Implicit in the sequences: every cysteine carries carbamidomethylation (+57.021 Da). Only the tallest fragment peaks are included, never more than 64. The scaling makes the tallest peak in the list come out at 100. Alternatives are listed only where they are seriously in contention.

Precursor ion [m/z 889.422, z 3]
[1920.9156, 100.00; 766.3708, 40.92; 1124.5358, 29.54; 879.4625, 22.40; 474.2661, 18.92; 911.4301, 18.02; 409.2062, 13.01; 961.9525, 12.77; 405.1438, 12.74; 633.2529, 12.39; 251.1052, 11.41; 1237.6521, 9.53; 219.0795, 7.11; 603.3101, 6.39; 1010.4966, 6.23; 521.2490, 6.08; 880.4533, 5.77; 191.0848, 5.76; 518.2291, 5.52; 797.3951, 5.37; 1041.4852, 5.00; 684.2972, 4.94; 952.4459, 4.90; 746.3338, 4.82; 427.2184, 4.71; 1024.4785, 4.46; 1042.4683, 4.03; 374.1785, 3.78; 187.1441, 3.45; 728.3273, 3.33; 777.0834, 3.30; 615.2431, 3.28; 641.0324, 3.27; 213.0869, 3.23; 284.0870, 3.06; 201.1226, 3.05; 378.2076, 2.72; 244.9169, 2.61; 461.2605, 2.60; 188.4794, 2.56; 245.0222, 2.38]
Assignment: SMADIDLPPDVSGMINMLYEGLER
Confidence in the match: 90%
Other candidates: none in contention
Mods: none | Elemental formula: C114H184N28O39S3 | Calculated monoisotopic mass: 2665.2438 Da | Share of listed intensity explained: 72% | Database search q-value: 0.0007 | Order not fixed by the main ion series: S1-M2, A3-D4, P8-I15, G21-R24
Marked peaks:
* 474.2661 = y4
* 603.3101 = y5
* 766.3708 = y6
* 879.4625 = y7
* 1010.4966 = y8
* 1124.5358 = y9
* 1920.9156 = y17
* 219.0795 = b2
* 405.1438 = b4
* 518.2291 = b5
* 633.2529 = b6
* 746.3338 = b7
* 797.3951 = y14-18^2
* 952.4459 = y17-17^2
* 615.2431 = b6-18
* 728.3273 = b7-18
* 191.0848 = a2
* 213.0869 = int PD
* 409.2062 = int PPDV

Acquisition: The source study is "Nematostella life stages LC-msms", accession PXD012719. Source organism: Nematostella vectensis. The enzyme used for digestion was trypsin. Analysis was carried out on Q Exactive. Fragment peaks have been charge-reduced to 1+ wherever their charge could be determined.